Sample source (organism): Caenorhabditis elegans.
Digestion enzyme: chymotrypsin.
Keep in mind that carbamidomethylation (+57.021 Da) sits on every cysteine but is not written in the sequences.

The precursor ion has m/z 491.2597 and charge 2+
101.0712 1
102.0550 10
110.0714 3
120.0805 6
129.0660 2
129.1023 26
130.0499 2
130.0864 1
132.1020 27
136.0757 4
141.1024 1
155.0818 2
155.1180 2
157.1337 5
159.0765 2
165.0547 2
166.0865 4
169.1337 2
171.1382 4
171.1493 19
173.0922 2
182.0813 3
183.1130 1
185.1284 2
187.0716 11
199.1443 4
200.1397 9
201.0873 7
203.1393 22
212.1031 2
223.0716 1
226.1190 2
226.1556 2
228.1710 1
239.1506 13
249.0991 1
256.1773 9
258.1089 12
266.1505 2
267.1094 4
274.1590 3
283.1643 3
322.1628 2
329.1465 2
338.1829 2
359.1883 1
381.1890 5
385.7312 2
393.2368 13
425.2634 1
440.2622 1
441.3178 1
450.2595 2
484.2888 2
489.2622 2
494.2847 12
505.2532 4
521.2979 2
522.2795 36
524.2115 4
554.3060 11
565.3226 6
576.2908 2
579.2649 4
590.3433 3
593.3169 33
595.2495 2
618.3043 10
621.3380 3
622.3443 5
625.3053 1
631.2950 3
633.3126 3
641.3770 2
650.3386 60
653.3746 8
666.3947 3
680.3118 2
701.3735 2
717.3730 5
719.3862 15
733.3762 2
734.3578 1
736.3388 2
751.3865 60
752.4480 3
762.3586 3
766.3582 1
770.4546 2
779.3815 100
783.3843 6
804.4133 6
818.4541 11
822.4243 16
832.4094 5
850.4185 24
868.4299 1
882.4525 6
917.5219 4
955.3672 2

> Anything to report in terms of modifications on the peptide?
Modifications to report: none.

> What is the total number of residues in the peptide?
9 residues in total.

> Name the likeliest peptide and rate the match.
VRHEAGEAL (prob. 0.99)

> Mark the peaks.
779.3815 [b7], 751.3865 [a7], 650.3386 [b6], 522.2795 [b4], 593.3169 [b5], 132.1020 [y1], 850.4185 [b8], 203.1393 [y2], 822.4243 [a8], 393.2368 [b3], 239.1506 [b2-17], 494.2847 [a4], 258.1089 [EAG internal], 187.0716 [GE internal], 102.0550 [immonium E], 256.1773 [b2], 201.0873 [EA internal], 565.3226 [a5], 882.4525 [y8], 622.3443 [a6], 832.4094 [b8-18], 381.1890 [b7-18^2], 267.1094 [HE internal], 505.2532 [b4-17], 762.3586 [b7-17], 110.0714 [immonium H], 633.3126 [b6-17], 129.0660 [AG internal], 159.0765 [GE-28 internal], 576.2908 [b5-17], 173.0922 [EA-28 internal], 329.1465 [AGEA internal], 185.1284 [y2-18], 101.0712 [AG-28 internal], 249.0991 [HE-18 internal]

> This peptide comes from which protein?
Deoxyhypusine hydroxylase (dohh-1, Q17949), residues 92 to 100.

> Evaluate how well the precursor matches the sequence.
The expected m/z is 491.2592, making the error +0.9 ppm.